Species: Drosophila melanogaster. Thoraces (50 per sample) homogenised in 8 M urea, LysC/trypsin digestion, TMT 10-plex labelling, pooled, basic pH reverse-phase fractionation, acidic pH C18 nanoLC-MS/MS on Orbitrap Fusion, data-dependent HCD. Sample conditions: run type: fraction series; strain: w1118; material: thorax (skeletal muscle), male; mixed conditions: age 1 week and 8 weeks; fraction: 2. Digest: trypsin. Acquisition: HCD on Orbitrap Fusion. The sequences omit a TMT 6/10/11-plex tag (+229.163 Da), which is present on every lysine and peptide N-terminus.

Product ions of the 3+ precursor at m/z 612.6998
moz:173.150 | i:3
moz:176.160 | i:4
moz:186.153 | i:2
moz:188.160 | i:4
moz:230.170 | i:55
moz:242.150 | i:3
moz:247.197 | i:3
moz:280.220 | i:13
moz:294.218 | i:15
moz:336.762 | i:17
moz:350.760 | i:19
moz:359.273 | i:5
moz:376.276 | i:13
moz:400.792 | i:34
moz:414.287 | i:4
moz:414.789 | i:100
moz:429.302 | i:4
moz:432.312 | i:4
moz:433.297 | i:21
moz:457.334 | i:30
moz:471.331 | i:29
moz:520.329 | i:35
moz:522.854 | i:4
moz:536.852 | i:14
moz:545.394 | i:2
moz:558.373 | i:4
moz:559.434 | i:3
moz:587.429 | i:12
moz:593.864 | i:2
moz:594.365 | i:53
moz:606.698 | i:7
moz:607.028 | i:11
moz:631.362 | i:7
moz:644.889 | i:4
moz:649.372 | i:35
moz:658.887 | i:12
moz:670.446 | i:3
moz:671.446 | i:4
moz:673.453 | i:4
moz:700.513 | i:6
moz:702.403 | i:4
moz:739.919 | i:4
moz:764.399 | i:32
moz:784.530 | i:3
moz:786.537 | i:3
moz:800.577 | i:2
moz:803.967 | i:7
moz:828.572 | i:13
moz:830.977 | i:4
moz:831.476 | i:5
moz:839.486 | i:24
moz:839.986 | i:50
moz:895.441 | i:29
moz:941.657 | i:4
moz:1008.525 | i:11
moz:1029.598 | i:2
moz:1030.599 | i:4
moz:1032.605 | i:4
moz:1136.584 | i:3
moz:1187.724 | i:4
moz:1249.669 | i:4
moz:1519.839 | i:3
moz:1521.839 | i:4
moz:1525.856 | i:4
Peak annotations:
- 376.276: y1 +K
- 433.297: y2 +G
- 520.329: y3 +S
- 649.372: y4 +E
- 764.399: y5 +D
- 895.441: y6 +M
- 1008.525: y7 +I
- 1136.584: y8 +Q
- 1249.669: y9 +L
- 587.429: b1 +K
- 294.218: b1^2
- 700.513: b2 +L
- 350.760: b2^2
- 828.572: b3 +Q
- 414.789: b3^2
- 941.657: b4 +I
- 471.331: b4^2
- 536.852: b5^2 +M
- 1187.724: b6 +D
- 594.365: b6^2
- 658.887: b7^2 +E
- 702.403: b8^2 +S
- 631.362: y4-H2O
- 559.434: a1
- 800.577: a3
- 606.698: p-H2O^3
- 607.028: p-NH3^3
- 242.150: internal LQ
- 230.170: tag ion
Ranked matches: {"KLQIMDESGK": 0.99}
Chemical formula: C72[13C]12H145N16[15N]3O23S; Error: -1.1 ppm; Bonds covered: 9 of 9; Precursor neutral mass: 1835.078 Da; Order not fixed by the main ion series: none